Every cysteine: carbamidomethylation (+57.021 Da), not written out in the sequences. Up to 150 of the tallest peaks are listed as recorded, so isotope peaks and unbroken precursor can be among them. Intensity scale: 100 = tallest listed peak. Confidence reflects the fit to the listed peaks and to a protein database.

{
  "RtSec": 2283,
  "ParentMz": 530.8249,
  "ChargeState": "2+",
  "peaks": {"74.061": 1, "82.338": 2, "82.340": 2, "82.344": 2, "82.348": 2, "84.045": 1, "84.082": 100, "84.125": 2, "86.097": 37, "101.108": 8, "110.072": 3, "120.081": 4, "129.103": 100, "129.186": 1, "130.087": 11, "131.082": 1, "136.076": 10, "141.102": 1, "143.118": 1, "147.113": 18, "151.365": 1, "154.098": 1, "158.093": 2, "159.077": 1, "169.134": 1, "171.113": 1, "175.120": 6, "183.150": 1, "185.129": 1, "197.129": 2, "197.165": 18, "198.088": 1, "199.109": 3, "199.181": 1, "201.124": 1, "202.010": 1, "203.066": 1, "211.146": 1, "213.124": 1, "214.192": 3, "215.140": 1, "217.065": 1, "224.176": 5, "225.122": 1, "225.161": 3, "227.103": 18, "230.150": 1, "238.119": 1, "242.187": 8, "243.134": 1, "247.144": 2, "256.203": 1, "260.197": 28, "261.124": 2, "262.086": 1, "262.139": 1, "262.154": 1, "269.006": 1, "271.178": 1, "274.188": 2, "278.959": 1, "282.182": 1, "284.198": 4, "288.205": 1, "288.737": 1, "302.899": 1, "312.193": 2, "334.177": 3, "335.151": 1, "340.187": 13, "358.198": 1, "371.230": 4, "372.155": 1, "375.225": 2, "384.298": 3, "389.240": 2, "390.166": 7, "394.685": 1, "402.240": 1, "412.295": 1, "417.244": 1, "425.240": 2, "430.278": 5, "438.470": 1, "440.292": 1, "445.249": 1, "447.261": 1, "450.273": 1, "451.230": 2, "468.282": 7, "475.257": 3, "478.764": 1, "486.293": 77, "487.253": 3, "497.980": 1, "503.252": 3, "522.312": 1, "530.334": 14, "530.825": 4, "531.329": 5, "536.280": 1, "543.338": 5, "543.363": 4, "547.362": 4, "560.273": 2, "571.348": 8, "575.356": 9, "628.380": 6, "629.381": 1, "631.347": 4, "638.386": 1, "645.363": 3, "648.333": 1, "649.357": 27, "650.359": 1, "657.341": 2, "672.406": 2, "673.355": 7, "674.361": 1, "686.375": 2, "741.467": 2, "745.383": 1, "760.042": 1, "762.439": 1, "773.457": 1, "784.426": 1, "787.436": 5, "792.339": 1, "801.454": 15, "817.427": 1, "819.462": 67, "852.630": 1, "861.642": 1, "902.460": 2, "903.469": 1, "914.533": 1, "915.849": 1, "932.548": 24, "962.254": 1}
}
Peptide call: KIGIYPELK [0.99]
Elemental formula: C51H85N11O13
Precursor mass error: +2.3 ppm
Matched intensity: 78%
Bond coverage: 8 of 8
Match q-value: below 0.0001
Neutral mass: 1059.635 Da
Residues whose order the peaks leave open: none
Marked peaks:
147.113	y1
260.197	y2
389.240	y3
486.293	y4
649.357	y5
762.439	y6
819.462	y7
932.548	y8
242.187	b2
412.295	b4
575.356	b5
672.406	b6
801.454	b7
914.533	b8
129.103	y1-H2O
130.087	y1-NH3
371.230	y3-H2O
468.282	y4-H2O
631.347	y5-H2O
224.176	b2-H2O
225.161	b2-NH3
282.182	b3-NH3
784.426	b7-NH3
101.108	a1
214.192	a2
384.298	a4
547.362	a5
773.457	a7
522.312	prec-NH3 2+
530.825	prec 2+
143.118	int IG-CO
171.113	int IG
199.109	int PE-CO
215.140	int EL-CO
225.122	int EL-H2O
227.103	int PE
243.134	int EL
261.124	int YP
284.198	int IGI
334.177	int GIY
340.187	int PEL
372.155	int YPE-H2O
390.166	int YPE
447.261	int IGIY
503.252	int IYPE
84.045	immonium E-H2O
84.082	immonium K-NH3
86.097	immonium L/I
136.076	immonium Y
650.359	y5 M+1

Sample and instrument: Cleaved with trypsin. MS instrument: Q Exactive.